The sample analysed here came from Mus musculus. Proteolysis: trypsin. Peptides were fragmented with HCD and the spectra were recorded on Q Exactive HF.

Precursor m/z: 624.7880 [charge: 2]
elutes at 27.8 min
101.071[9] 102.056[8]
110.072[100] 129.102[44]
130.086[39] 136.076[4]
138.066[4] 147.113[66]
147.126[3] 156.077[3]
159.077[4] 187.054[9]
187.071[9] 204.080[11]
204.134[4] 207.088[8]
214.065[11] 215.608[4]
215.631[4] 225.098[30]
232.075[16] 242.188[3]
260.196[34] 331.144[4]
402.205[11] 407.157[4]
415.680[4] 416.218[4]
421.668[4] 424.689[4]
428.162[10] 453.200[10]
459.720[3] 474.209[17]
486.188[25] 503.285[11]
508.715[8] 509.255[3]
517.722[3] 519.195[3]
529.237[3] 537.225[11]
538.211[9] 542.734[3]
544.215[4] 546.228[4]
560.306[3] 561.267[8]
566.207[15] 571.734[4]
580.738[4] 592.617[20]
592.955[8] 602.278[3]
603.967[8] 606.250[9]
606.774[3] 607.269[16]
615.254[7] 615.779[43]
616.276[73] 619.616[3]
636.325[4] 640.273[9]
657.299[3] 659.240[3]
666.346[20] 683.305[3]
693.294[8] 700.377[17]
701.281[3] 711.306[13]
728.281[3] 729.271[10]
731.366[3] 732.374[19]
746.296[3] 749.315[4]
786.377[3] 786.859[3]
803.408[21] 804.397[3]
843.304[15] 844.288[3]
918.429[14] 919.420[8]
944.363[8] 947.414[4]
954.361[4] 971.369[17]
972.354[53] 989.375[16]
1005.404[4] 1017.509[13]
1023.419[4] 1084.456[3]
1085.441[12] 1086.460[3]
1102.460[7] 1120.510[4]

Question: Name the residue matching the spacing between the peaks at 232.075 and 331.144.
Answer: The step is 99.069; valine (V) has residue mass 99.068 and matches it.

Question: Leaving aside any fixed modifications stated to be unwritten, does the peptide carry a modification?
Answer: No modification to report.

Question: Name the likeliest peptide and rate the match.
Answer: QCVDHYNEIK (firm, 99%)

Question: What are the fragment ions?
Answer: immonium H = 110.072 | p-NH3²⁺ = 616.276 | y1 = 147.113 | b8-NH3 = 972.354 | y1-H2O = 129.102 | p-H2O²⁺ = 615.779 | y1-NH3 = 130.086 | y2 = 260.196 | b8-H2O²⁺ = 486.188 | y6 = 803.408 | y5 = 666.346 | b8-H2O = 971.369 | b2 = 232.075 | b8 = 989.375 | b7-NH3 = 843.304 | b5-NH3 = 566.207 | y7 = 918.429 | y8 = 1017.509 | b9-NH3 = 1085.441 | y4 = 503.285 | y6²⁺ = 402.205 | a2 = 204.080 | b2-H2O = 214.065 | b4-H2O = 428.162 | b6-NH3 = 729.271 | a1 = 101.071 | immonium E = 102.056 | b9 = 1102.460 | y9 = 1120.510 | b7-H2O²⁺ = 421.668 | internal-YNE = 407.157 | immonium Y = 136.076 | internal-HYNE = 544.215 | b3 = 331.144 | y2-H2O = 242.188 | b9-H2O²⁺ = 542.734 | b6-H2O = 728.281 | y8²⁺ = 509.255 | y6-NH3 = 786.377 | b6 = 746.296 | y7²⁺ = 459.720 | b9-H2O = 1084.456

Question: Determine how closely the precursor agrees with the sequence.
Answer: The calculated m/z comes out at 624.7875, for an error of +0.8 ppm.

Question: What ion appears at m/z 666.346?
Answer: The peak at m/z 666.346 belongs to y5, i.e. the last 5 residues (YNEIK), charge 1+.

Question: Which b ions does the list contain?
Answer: b2, b3, b6, b8 and b9.

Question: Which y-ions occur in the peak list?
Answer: y1, y2, y4, y5, y6, y7, y8 and y9.